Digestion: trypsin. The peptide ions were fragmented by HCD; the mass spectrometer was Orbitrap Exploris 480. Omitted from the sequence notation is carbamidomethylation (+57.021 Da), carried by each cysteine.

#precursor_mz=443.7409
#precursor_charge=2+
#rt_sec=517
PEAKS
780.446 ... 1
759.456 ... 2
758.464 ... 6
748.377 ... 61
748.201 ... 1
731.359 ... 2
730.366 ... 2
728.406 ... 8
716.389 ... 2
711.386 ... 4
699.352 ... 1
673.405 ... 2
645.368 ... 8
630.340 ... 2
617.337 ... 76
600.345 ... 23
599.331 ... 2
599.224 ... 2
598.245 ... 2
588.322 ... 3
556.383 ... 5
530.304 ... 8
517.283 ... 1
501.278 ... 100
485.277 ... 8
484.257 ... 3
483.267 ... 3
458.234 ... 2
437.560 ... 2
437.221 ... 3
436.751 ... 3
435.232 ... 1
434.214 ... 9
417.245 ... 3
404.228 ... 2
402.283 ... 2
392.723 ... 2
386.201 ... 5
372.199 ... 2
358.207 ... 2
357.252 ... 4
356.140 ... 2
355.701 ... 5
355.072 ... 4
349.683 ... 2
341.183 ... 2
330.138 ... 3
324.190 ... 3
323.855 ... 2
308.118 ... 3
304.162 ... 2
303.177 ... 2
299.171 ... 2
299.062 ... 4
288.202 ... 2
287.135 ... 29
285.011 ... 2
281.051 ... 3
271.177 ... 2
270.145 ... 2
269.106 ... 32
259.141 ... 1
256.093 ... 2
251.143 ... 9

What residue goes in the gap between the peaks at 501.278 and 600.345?
The difference is 99.067, which corresponds to valine (V), residue mass 99.068.

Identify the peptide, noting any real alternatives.
SAQVPTAGR
Assignment confidence: 99%

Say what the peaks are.
251.143 y5++, 259.141 a3+, 270.145 int. PTA, 287.135 b3+, 299.171 int. AQV, 303.177 y3+, 355.701 y7-H2O++, 358.207 a4+, 386.201 b4+, 404.228 y4+, 435.232 parent-NH3++, 483.267 y5-H2O+, 484.257 y5-NH3+, 501.278 y5+, 600.345 y6+, 711.386 y7-NH3+, 728.406 y7+
Probably mixed in: HMSGGQLR [z=2] - 269.106 b2+, 288.202 y2+, 356.140 b3+, 530.304 y5+, 598.245 b6+, 617.337 y6+, 748.377 y7+